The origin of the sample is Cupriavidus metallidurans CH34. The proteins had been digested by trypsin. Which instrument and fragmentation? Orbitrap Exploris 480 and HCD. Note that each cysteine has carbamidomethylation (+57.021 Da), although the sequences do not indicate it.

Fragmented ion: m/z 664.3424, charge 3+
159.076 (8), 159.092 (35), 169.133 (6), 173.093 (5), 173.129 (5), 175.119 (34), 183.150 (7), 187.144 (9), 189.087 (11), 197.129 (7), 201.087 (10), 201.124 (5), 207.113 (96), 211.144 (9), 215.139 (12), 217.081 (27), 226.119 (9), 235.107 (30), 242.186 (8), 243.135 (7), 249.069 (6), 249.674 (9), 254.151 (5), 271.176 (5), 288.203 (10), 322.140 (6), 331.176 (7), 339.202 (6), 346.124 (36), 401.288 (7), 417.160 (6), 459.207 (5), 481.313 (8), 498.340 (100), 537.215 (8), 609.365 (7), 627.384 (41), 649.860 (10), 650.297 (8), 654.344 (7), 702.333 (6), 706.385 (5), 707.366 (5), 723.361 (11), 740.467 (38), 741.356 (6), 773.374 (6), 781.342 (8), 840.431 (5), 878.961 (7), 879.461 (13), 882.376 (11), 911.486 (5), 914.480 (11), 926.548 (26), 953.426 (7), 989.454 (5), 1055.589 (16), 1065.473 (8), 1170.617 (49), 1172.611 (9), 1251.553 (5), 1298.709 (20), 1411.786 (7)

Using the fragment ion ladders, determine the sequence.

The uncharged mass of the precursor at m/z 664.3424 (3+) is 1990.005 Da.

y-ion ladder, read starting at the C-terminus, from H2O plus a proton (19.018):
y1 175.119: +156.101 = R
y2 288.203: +113.084 = L/I
y3 401.288: +113.085 = L/I
y4 498.340: +97.052 = P
y5 627.384: +129.044 = E
y6 740.467: +113.083 = L/I
y7 926.548: +186.081 = W
y8 1055.589: +129.041 = E
y9 1170.617: +115.028 = D
y10 1298.709: +128.092 = K
y11 1411.786: +113.077 = L/I
Difference between MH+ and the last y ion: 579.23 = a gap of unknown composition

b series, read from the N-terminus, starting from a proton (1.007):
b2 235.107: +234.100 = a gap consistent with A + Y, or F + S, or H + P
b3 322.140: +87.033 = S
b(n) 1065.473: +743.333 = a gap of unknown composition
b(n) 1251.553: +186.080 = W

Joining the ladders at b 322.140 and y 1411.786: 258.09 = perhaps E + E

Sequence with mass gaps: <234.100>S<258.09>LKDEWLEPLLR. Any L could be I.

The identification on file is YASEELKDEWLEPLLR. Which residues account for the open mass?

234.100 = YA (calculated 234.100)
258.09 = EE (calculated 258.085)
Peptide mass: 1990.005 Da (calculated).

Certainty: high
Peak labels: 498.340 is y4 | 207.113 is a2 | 1170.617 is y9 | 627.384 is y5 | 740.467 is y6 | 346.124 is internal-SEE | 159.092 is immonium W | 175.119 is y1 | 235.107 is b2 | 217.081 is internal-SE | 926.548 is y7 | 1298.709 is y10 | 1055.589 is y8 | 879.461 is y14++ iso1 | 215.139 is internal-EL-CO | 189.087 is internal-SE-CO | 914.480 is y15++ | 649.860 is y10++ | 288.203 is y2 | 249.674 is y4++ | 211.144 is internal-PL | 159.076 is internal-AS | 242.186 is internal-LK | 1065.473 is b9 | 481.313 is y4-NH3 | 878.961 is y14++ | 401.288 is y3 | 183.150 is internal-PL-CO | 243.135 is internal-EL | 609.365 is y5-H2O | 1411.786 is y11 | 322.140 is b3 | 417.160 is internal-ASEE | 459.207 is internal-SEEL | 271.176 is y2-NH3 | 1251.553 is b10